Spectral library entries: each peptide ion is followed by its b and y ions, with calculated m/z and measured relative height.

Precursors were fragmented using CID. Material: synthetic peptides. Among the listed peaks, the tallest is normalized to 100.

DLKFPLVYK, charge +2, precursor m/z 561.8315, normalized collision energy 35
229.12 2 b2
310.18 9 y2
357.21 3 b3
409.24 2 y3
447.78 54 y7++
504.28 100 b4
522.33 2 y4
601.33 1 b5
619.38 35 y5
714.42 2 b6
766.45 66 y6
813.49 7 b7
894.54 10 y7
976.55 4 b8

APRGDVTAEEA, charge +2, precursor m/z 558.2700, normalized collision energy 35
219.10 5 y2
348.14 3 y3
349.19 1 b7++
384.70 3 b8++
419.18 3 y4
449.22 23 b9++
497.25 3 b5
513.75 100 b10++
520.22 8 y5
522.75 7 y10++
596.32 8 b6
697.36 10 b7
768.40 18 b8
897.44 33 b9

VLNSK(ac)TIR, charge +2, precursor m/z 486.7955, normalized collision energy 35
175.12 8 y1
213.16 22 b2
288.20 7 y2
323.70 3 y5++
327.20 9 b3
343.20 2 b6++
380.72 32 y6++
389.25 19 y3
399.74 5 b7++
414.23 9 b4
437.26 17 y7++
559.36 14 y4
584.34 8 b5
646.39 22 y5
685.39 5 b6
760.43 100 y6
798.47 5 b7
873.52 3 y7

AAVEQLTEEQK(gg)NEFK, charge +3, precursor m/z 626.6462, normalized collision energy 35
242.15 3 b3
294.18 3 y2
371.19 2 b4
454.24 1 y6++
499.25 1 b5
518.76 2 y7++
537.27 3 y4
583.28 7 y8++
612.34 3 b6
633.80 14 y9++
690.34 14 y10++
713.38 2 b7
754.37 26 y11++
779.40 2 y5
792.88 2 b13++
842.43 1 b8
868.43 100 y13++
903.95 7 y14++

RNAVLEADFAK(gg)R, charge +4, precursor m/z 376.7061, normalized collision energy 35
175.12 2 y1
221.13 20 b4++
244.65 2 y3++
271.15 2 b2
277.67 10 b5++
317.49 1 y7+++
318.18 7 y4++
342.19 48 b3
355.19 41 y8+++
388.21 2 y9+++
411.22 13 y6++
411.89 6 y10+++
417.26 3 y2
435.23 2 b8++
441.26 27 b4
449.91 1 y11+++
475.74 27 y7++
488.29 3 y3
508.76 4 b9++
532.28 100 y8++
554.34 3 b5
821.43 1 y6

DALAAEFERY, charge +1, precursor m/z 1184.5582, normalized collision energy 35
338.18 1 y2
571.27 2 b6
614.29 9 y4
718.34 1 b7
814.37 2 y6
885.41 2 y7
998.49 3 y8
1003.48 12 b9
1069.53 100 y9

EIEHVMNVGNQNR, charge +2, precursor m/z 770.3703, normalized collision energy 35
417.22 2 y3
509.24 15 b4
531.26 7 y4
562.26 7 b10++
584.79 44 y10++
588.28 54 y5
608.30 37 b5
649.31 20 y11++
687.35 20 y6
705.85 20 y12++
739.34 17 b6
801.40 37 y7
853.39 10 b7
932.44 100 y8
952.46 24 b8
1009.48 5 b9
1031.51 39 y9
1168.56 7 y10
1365.62 2 b12

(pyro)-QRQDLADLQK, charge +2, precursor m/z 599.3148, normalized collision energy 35
268.14 4 b2
275.17 4 y2
388.26 39 y3
396.20 2 b3
405.69 2 b7++
503.28 11 y4
511.23 29 b4
543.80 1 y9++
574.32 8 y5
624.31 11 b5
687.40 21 y6
695.35 16 b6
802.43 2 y7
810.37 100 b7
923.46 28 b8
930.49 4 y8
1051.52 34 b9

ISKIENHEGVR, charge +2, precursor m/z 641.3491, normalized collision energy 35
201.12 1 b2
329.22 8 b3
331.21 23 y3
356.18 2 y6++
411.73 3 b7++
442.30 32 b4
460.25 17 y4
476.25 4 b8++
477.24 10 y8++
504.76 2 b9++
541.29 99 y9++
554.29 18 b10++
571.34 17 b5
584.81 79 y10++
597.31 38 y5
685.39 6 b6
711.35 43 y6
822.45 13 b7
840.40 100 y7
951.49 14 b8
953.48 64 y8
1008.51 1 b9
1081.57 6 y9
1107.58 15 b10

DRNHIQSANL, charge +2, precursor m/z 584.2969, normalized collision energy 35
246.14 18 y2
272.14 3 b2
317.18 3 y3
318.66 2 b5++
382.69 38 b6++
386.18 12 b3
404.21 13 y4
426.21 25 b7++
461.73 60 b8++
523.24 34 b4
526.78 19 y9++
532.27 29 y5
636.32 100 b5
645.36 10 y6
764.38 85 b6
782.42 6 y7
851.41 8 b7
896.46 3 y8
922.45 40 b8
1036.49 1 b9

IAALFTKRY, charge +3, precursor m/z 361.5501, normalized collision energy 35
185.13 8 b2
414.24 1 y6++
449.76 88 y7++
485.28 100 y8++

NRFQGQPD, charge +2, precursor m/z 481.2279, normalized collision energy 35
231.10 77 y2
271.15 4 b2
366.18 1 b6++
414.71 5 b7++
416.18 5 y4
418.22 1 b3
546.28 11 b4
603.30 2 b5
691.30 4 y6
731.36 100 b6